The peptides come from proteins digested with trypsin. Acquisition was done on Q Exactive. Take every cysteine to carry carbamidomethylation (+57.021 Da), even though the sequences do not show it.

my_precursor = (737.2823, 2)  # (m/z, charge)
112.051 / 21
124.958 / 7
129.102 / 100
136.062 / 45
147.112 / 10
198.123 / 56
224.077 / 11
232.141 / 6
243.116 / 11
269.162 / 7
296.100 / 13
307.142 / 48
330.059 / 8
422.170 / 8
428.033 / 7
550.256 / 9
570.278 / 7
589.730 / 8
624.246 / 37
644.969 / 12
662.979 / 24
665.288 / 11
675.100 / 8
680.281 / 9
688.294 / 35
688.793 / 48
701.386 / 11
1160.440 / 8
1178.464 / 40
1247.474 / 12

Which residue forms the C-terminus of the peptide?
Lysine (K).

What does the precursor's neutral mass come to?
Evaluating 2 × (m/z − 1.00728) gives 1472.550 Da.

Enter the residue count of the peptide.
It contains 12 residues.

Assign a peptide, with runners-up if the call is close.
{"KS(ph)PGDEDDKDCK": 0.99}

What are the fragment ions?
147.11 = y1 | 307.14 = y2 | 422.17 = y3 | 550.26 = y4 | 665.29 = y5 | 1178.46 = y10 | 589.73 = y10^2 | 296.10 = b2 | 129.10 = y1-H2O | 1160.44 = y10-H2O | 1247.47 = y11-H3PO4 | 624.25 = y11-H3PO4^2 | 198.12 = b2-H3PO4 | 688.29 = parent-H3PO4^2 | 688.79 = parent-H3PO4^2 iso1

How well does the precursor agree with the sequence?
A theoretical m/z of 737.2818 puts the error at +0.7 ppm.

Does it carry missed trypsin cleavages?
2 missed: after K1 and K9.